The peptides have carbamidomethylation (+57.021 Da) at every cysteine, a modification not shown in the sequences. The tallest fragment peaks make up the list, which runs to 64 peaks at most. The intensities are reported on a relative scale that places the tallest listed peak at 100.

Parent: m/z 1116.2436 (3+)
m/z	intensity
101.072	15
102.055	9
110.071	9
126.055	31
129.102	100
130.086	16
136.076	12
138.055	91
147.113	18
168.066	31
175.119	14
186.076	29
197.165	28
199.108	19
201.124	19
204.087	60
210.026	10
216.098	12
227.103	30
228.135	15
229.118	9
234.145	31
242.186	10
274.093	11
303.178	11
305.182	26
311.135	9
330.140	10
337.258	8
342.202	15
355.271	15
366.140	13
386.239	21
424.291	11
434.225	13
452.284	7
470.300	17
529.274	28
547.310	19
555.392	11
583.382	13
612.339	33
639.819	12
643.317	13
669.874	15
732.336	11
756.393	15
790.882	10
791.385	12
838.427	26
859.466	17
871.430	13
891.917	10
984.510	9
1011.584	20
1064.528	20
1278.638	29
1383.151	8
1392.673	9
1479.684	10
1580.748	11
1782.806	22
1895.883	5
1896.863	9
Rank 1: KILDINSQVQQALLSDTSNPAYREDIEASK (99%)
Molecular formula: C143H236N40O52
Calculated mass: 3345.7052 Da
Neutral mass: 3345.709 Da
Order not shown by the fragments: K1-I2, N6-V9, Q10-A12, S15-D16, T17-S18, P20-R23, E24-D25
Annotation: y_1 +K = 147.11, y_2 +S = 234.15, y_3 +A = 305.18, y_4 +E = 434.23, y_5 +I = 547.31, y_7 +ED = 791.39, y_11 = 1278.64, y_11^2 = 639.82, y_12 +N = 1392.67, y_14 +TS = 1580.75, y_14^2 = 790.88, y_16 +SD = 1782.81, y_16^2 = 891.92, y_17 +L = 1895.88, b_2 +KI = 242.19, b_3 +L = 355.27, b_4 +D = 470.30, b_5 +I = 583.38, b_9 = 1011.58, b_12^2 +QQA = 669.87, y_1-H2O = 129.10, y_1-NH3 = 130.09, b_3-H2O = 337.26, b_4-H2O = 452.28, internal NSQ = 330.14, internal ILD = 342.20, internal PAYRED = 732.34, imm(Q) = 101.07, imm(E) = 102.06, imm(Y) = 136.08

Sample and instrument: The analysed material came from Homo sapiens. Conditions of this sample: material: ejaculated spermatozoa. Enzyme: trypsin. The fragmentation method was HCD.